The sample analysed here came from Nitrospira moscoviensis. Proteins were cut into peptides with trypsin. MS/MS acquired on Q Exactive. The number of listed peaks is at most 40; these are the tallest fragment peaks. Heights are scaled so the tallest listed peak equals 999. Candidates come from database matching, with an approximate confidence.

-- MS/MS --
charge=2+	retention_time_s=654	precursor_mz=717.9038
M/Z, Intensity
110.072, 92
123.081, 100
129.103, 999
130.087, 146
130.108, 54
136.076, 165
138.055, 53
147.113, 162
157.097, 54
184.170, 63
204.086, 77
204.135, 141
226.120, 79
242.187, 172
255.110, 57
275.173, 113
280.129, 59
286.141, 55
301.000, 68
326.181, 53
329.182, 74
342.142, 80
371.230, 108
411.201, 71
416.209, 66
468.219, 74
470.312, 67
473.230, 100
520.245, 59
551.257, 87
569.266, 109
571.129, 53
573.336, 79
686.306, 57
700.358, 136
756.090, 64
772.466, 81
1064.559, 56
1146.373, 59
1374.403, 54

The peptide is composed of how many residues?
13 residues long.

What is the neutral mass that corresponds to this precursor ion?
That works out to 1433.793 Da: (m/z − 1.00728) × 2.

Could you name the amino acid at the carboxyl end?
Lysine, K.

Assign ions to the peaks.
147.113 → y1
204.135 → y2
275.173 → y3
573.336 → y6
772.466 → y8
242.187 → b2
371.230 → b3
129.103 → y1-H2O
130.087 → y1-NH3
329.182 → y4-NH3
136.076 → Imm-Y
130.108 → y1-H2O 13C

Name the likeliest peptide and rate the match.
{"LKEYEAKLNAAGK": "99%"}

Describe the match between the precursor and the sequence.
The mass error is +3.6 ppm, as the calculated m/z is 717.9012.

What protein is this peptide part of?
ATP synthase subunit b (atpF, A0A0K2GI75), residues 64 to 76.